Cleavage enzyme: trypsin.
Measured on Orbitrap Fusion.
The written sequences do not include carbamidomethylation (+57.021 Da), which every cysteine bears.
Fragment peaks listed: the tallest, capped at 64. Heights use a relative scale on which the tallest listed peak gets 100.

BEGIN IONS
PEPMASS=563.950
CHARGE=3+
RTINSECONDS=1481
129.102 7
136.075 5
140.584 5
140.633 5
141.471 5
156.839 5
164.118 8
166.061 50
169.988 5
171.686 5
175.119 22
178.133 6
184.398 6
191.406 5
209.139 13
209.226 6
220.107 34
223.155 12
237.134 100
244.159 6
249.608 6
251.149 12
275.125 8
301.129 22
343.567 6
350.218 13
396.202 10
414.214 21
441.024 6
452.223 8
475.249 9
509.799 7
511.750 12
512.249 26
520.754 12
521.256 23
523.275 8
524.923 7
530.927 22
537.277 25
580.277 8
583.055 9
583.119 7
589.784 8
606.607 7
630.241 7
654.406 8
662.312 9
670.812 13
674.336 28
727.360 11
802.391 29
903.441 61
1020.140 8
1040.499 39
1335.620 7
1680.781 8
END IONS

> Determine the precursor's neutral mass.
1688.828 Da, which is the difference m/z − 1.00728 multiplied by 3.

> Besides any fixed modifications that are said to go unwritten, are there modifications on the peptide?
None.

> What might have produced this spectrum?
VHIYHHTQHNTFR (high, 99%)

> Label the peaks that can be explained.
- 136.075: imm. Y
- 175.119: y1
- 209.139: a2
- 223.155: int(HI-28)
- 237.134: b2
- 251.149: int(HI)
- 275.125: int(HH)
- 301.129: int(YH)
- 350.218: b3
- 414.214: int(HIY)
- 452.223: y7(2+)
- 511.750: y8-18(2+)
- 520.754: y8(2+)
- 530.927: y12(3+)
- 537.277: y4
- 580.277: y9-18(2+)
- 670.812: y10(2+)
- 674.336: y5
- 727.360: y11(2+)
- 802.391: y6
- 903.441: y7
- 1040.499: y8